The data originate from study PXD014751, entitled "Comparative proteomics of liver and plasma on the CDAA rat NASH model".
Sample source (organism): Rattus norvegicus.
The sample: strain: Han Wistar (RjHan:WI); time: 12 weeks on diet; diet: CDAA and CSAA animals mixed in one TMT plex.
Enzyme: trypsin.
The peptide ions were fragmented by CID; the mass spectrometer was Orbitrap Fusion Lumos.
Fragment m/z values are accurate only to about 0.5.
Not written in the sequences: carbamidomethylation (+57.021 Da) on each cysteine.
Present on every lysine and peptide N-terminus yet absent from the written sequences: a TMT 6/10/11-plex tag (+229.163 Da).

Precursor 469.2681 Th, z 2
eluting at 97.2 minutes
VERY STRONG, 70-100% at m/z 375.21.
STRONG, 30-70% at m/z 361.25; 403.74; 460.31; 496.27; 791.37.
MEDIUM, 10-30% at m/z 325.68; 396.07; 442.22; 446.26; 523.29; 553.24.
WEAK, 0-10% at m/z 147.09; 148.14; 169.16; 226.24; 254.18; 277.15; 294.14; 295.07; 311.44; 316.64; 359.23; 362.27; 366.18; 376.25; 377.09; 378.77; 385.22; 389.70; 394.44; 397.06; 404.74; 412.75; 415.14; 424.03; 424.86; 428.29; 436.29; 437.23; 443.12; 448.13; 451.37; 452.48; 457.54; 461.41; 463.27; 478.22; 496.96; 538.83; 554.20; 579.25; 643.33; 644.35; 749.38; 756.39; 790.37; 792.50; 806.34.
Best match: EHGPVGL
Probability: 99%
Also possible: n/a
Mods: only the fixed ones
Chemical formula: C39[13C]4H69N10[15N]O12
Calculated monoisotopic mass: 936.5232 Da
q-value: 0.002
From protein: Guanidino acid hydrolase, mitochondrial (Agmat, Q0D2L3)
Location: 176-182
Observed mass: 936.522 Da
Stretches of unproven order: none
Interpreted peaks: 325.68: b4++; 359.23: b1+; 375.21: b5++; 385.22: y4+; 403.74: b6++; 442.22: y5+; 443.12: y5+ iso1; 460.31: precursor-H2O++; 478.22: b2-H2O+; 496.27: b2+; 553.24: b3+; 554.20: b3+ iso1; 749.38: b5+